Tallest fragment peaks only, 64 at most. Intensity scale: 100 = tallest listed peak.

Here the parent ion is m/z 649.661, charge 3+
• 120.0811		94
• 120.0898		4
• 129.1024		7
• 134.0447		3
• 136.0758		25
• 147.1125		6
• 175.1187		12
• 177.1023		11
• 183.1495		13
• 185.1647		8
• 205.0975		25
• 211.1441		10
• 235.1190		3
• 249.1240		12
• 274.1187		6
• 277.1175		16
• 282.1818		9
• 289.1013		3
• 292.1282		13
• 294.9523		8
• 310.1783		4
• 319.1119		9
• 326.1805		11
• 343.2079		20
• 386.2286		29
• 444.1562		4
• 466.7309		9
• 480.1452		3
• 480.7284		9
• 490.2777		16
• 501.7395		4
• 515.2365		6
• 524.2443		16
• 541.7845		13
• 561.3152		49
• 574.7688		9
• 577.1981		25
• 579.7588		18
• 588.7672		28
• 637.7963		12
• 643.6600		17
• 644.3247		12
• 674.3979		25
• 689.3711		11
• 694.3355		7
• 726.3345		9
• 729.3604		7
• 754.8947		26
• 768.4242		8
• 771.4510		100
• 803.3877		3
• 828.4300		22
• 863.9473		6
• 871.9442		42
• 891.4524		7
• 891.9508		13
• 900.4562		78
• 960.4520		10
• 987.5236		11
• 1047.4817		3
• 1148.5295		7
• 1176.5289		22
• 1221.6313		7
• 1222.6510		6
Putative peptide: FGSFMRPHSEPLAFPAR (confidence 0.99)
Mods: none; Theoretical neutral mass: 1945.9621 Da; Share of listed intensity explained: 78%; Bond coverage: 14 of 16; Protein: Heat shock protein beta-7 (HSPB7, Q9UBY9); Measured neutral mass: 1945.961 Da; Order taken from the database: P7-H8, P15-A16
Fragment matches: 120.08 -> immonium F, 175.12 -> y1, 177.10 -> a2, 183.15 -> internal PL-CO, 205.10 -> b2, 211.14 -> internal PL, 235.12 -> internal PH, 274.12 -> b3-H2O, 282.18 -> internal PLA, 292.13 -> b3, 326.18 -> y3-NH3, 343.21 -> y3, 386.23 -> y7(2+), 480.73 -> b8(2+), 490.28 -> y4, 515.24 -> b9-H2O(2+), 524.24 -> b9(2+), 561.32 -> y5, 579.76 -> b10-H2O(2+), 588.77 -> b10(2+), 643.66 -> precursor-H2O(3+), 674.40 -> y6, 689.37 -> y12(2+), 726.33 -> b6, 729.36 -> b13(2+), 754.89 -> y13(2+), 771.45 -> y7, 828.43 -> y14(2+), 871.94 -> y15(2+), 891.45 -> y16-H2O(2+), 891.95 -> y16-NH3(2+), 900.46 -> y16(2+), 960.45 -> b8, 987.52 -> y9, 1047.48 -> b9, 1148.53 -> a10, 1176.53 -> b10, 1221.63 -> y11

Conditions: Taxon: Homo sapiens. Peptide fragmentation: HCD.